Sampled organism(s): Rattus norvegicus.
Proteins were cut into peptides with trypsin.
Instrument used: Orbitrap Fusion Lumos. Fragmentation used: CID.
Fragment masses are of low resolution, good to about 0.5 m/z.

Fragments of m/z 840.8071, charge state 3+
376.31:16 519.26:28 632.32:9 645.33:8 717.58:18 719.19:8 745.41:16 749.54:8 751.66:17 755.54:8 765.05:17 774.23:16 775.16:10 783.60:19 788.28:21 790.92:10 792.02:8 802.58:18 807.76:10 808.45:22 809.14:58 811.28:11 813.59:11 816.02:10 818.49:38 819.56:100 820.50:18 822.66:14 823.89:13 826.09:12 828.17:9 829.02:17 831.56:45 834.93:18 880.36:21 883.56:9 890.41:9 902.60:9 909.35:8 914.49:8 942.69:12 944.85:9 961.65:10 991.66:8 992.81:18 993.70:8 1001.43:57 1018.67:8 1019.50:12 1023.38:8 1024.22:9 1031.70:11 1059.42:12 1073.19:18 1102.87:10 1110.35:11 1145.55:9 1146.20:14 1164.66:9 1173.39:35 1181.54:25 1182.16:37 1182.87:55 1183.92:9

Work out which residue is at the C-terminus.
Lysine, K.

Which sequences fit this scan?
- [+229.1629]-SSDLEEELK[+229.1629]NVTNNLK[+229.1629]	99%

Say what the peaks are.
376.31: y1
717.58: y4
818.49: y5
1031.70: y7
751.66: y9 2+
816.02: y10 2+
1059.42: y14 2+
1102.87: y15 2+
519.26: b3
632.32: b4
890.41: b6
1019.50: b7
745.41: b9 2+
802.58: b10 2+
902.60: b12 2+
1073.19: b15 2+
1001.43: y13 2+ or b7-H2O
834.93: prec-H2O 3+

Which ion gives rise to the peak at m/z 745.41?
m/z 745.41 = b9 2+; the first 9 residues (SSDLEEELK), charge 2+.